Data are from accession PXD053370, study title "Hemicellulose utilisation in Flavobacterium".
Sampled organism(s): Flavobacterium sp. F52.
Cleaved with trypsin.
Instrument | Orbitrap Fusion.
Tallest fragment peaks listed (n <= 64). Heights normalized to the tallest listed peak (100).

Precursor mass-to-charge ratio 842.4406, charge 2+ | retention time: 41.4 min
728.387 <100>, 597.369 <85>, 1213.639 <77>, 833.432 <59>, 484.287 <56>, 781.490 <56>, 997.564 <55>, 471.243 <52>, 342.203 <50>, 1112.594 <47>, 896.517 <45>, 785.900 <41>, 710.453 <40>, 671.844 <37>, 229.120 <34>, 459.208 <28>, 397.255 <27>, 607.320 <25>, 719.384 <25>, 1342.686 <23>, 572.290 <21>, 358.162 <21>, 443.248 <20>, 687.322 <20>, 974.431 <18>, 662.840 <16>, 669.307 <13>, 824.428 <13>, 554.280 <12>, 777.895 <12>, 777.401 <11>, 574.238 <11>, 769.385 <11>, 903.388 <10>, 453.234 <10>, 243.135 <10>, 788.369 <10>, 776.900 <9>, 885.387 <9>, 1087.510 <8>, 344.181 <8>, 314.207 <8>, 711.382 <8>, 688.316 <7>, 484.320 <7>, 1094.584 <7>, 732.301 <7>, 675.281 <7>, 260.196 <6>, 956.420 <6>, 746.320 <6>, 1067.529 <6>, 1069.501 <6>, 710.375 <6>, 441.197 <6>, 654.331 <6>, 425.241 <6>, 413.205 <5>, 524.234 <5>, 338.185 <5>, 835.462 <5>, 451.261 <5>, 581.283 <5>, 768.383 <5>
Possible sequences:
1. IDLETDTDAILSHLK - high
PTMs: none; Monoisotopic mass: 1682.8727 Da; Precursor error: -3.6 ppm; Share of listed intensity explained: 90%; Bond coverage: 14 of 14; Protein match: Thiazole synthase (thiG, A0ABY0L5B8); Precursor neutral mass: 1682.867 Da
Peak assignments:
728.387 <100> <y13 2+>, 597.369 <85> <y5>, 1213.639 <77> <y11>, 833.432 <59> <parent-H2O 2+>, 484.287 <56> <y4>, 781.490 <56> <y7>, 997.564 <55> <y9>, 471.243 <52> <b4>, 342.203 <50> <b3>, 1112.594 <47> <y10>, 896.517 <45> <y8>, 785.900 <41> <y14 2+>, 710.453 <40> <y6>, 671.844 <37> <y12 2+>, 229.120 <34> <b2>, 459.208 <28> <int(DLET)>, 397.255 <27> <y3>, 607.320 <25> <y11 2+>, 719.384 <25> <y13-H2O 2+>, 1342.686 <23> <y12>, 572.290 <21> <b5>, 358.162 <21> <int(DLE)>, 443.248 <20> <a4>, 687.322 <20> <b6>, 974.431 <18> <b9>, 662.840 <16> <y12-H2O 2+>, 669.307 <13> <b6-H2O>, 824.428 <13> <none>, 554.280 <12> <b5-H2O>, 777.895 <12> <none>, 777.401 <11> <y14-H2O 2+ iso1>, 574.238 <11> <none>, 769.385 <11> <b14 2+>, 903.388 <10> <b8>, 453.234 <10> <b4-H2O>, 243.135 <10> <int(LE)>, 788.369 <10> <b7>, 776.900 <9> <y14-H2O 2+>, 885.387 <9> <b8-H2O>, 1087.510 <8> <b10>, 344.181 <8> <int(LET)>, 314.207 <8> <a3>, 711.382 <8> <none>, 688.316 <7> <none>, 484.320 <7> <none>, 1094.584 <7> <y10-H2O>, 732.301 <7> <none>, 675.281 <7> <none>, 260.196 <6> <y2>, 956.420 <6> <b9-H2O>, 746.320 <6> <none>, 1067.529 <6> <none>, 1069.501 <6> <b10-H2O>, 710.375 <6> <none>, 441.197 <6> <none>, 654.331 <6> <none>, 425.241 <6> <none>, 413.205 <5> <none>, 524.234 <5> <none>, 338.185 <5> <none>, 835.462 <5> <none>, 451.261 <5> <none>, 581.283 <5> <none>, 768.383 <5> <none>